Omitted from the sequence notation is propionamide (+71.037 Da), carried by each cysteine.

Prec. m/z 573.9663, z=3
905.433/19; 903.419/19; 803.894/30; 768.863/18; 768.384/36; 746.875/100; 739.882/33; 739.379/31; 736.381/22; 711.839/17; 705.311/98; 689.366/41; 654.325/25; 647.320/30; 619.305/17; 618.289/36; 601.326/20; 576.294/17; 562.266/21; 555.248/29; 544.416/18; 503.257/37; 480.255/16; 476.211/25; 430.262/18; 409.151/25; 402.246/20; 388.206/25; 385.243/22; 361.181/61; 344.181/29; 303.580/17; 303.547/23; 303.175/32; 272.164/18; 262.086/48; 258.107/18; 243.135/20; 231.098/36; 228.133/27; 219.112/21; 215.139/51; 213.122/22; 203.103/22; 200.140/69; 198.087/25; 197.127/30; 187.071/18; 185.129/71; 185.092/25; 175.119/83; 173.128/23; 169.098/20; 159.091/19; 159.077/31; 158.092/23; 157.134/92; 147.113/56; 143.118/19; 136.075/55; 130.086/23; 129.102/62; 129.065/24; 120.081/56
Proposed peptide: LALEGLTEDKENLM(ox)K
Confidence: highly likely, 90%
PTMs: oxidation on M14
Formula: C73H126N18O27S
Theoretical neutral mass: 1718.8761 Da
Mass error: +0.6 ppm
Matched intensity: 22%
Bond coverage: 6 of 14
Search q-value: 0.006
Protein match: Golgin B1 (GOLGB1, A0AAA9SMB5)
Residues: 1584-1598
Identified fragments: 157.134 [a2], 185.129 [b2], 129.102 [y1-H2O], 147.113 [y1], 768.384 [y13^2], 647.320 [y11^2], 803.894 [y14^2], 130.086 [y1-NH3], 736.381 [y13-CH4SO^2], 562.266 [y9^2], 711.839 [y12^2]

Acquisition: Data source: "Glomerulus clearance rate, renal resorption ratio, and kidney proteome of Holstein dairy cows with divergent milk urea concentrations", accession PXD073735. Material from Bos taurus was analysed. Sample details: strain: German Holstein; material: kidney cortex and medulla; medium: total mixed ration, 15% crude protein. Proteins were proteolysed with trypsin. Measurements were performed with Q Exactive HF as the instrument.